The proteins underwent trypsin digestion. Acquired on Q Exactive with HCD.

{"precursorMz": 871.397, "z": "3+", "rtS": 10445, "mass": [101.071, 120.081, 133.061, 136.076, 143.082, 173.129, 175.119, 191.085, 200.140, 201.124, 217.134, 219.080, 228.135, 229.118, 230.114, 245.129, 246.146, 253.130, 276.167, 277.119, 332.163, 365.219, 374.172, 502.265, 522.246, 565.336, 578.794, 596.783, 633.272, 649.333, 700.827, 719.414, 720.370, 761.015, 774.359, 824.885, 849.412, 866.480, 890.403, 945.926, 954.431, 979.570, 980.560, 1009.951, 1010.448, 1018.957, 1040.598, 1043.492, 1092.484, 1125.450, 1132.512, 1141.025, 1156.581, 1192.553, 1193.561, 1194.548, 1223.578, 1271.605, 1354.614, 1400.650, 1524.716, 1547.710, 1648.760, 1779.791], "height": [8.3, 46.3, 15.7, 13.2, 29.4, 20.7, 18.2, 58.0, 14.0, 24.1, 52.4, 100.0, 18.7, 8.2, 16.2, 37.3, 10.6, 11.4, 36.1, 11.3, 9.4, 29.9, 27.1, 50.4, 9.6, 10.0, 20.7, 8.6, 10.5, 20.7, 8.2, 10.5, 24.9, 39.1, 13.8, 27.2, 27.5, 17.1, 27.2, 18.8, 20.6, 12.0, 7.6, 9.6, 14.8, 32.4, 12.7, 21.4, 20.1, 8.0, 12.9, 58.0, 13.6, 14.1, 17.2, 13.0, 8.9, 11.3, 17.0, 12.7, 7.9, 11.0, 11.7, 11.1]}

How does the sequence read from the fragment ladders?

The uncharged mass of the precursor at m/z 871.397 (3+) is 2611.169 Da.

y series, read from the C-terminus, beginning at water plus a proton (19.018):
y1 175.119: +156.101 = R
y2 276.167: +101.048 = T
y4 502.265: +226.098 = a gap (could be E + P, in either order)
y5 649.333: +147.068 = F
y6 720.370: +71.037 = A
y7 849.412: +129.042 = E
y8 1043.492: +194.080 = H(+57.02)
y9 1156.581: +113.089 = L/I
y10 1271.605: +115.024 = D
y11 1400.650: +129.045 = E
y12 1547.710: +147.060 = F
y13 1648.760: +101.050 = T
y14 1779.791: +131.031 = M
Step from the final y ion to the whole peptide (MH+): 832.39 = unidentified residues

b ladder, read from the N-terminal end, beginning with a proton (1.007):
b2 219.080: +218.073 = a gap (could be A + M(+15.99), or M + S, in either order)
b3 332.163: +113.083 = L/I

From b 332.163, y 1779.791 and the neutral mass: 501.23 = unidentified residues

Putting the steps together: (218.073 Da)L(501.23 Da)MTFEDLH(+57.02)EAF(226.098 Da)TR. This is not a full sequence. Mass does not tell L from I, so L stands for either.

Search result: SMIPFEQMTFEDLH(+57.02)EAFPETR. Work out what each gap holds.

218.073 Da is SM, whose residues add up to 218.073.
501.23 Da is PFEQ, whose residues add up to 501.222.
226.098 Da is PE, whose residues add up to 226.095.
Calculated mass 2611.172 Da; observed 2611.169 Da.

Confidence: very likely
Interpreted peaks:
* 101.071 = imm Q
* 120.081 = imm F
* 175.119 = y1
* 191.085 = a2
* 201.124 = internal-DL-CO
* 217.134 = internal-PF-CO
* 219.080 = b2
* 229.118 = internal-DL
* 245.129 = internal-PF
* 276.167 = y2
* 277.119 = internal-FE
* 332.163 = b3
* 374.172 = internal-PFE
* 502.265 = y4
* 522.246 = y8^2
* 578.794 = y9^2
* 633.272 = internal-PFEQM
* 649.333 = y5
* 700.827 = y11^2
* 720.370 = y6
* 761.015 = y18^3
* 774.359 = y12^2
* 824.885 = y13^2
* 849.412 = y7
* 890.403 = y14^2
* 945.926 = y15-NH3^2
* 954.431 = y15^2
* 1009.951 = y16-H2O^2
* 1010.448 = y16-NH3^2
* 1018.957 = y16^2
* 1043.492 = y8
* 1092.484 = y17^2
* 1132.512 = y18-NH3^2
* 1141.025 = y18^2
* 1156.581 = y9
* 1194.548 = b10-H2O
* 1271.605 = y10
* 1400.650 = y11
* 1547.710 = y12
* 1648.760 = y13
* 1779.791 = y14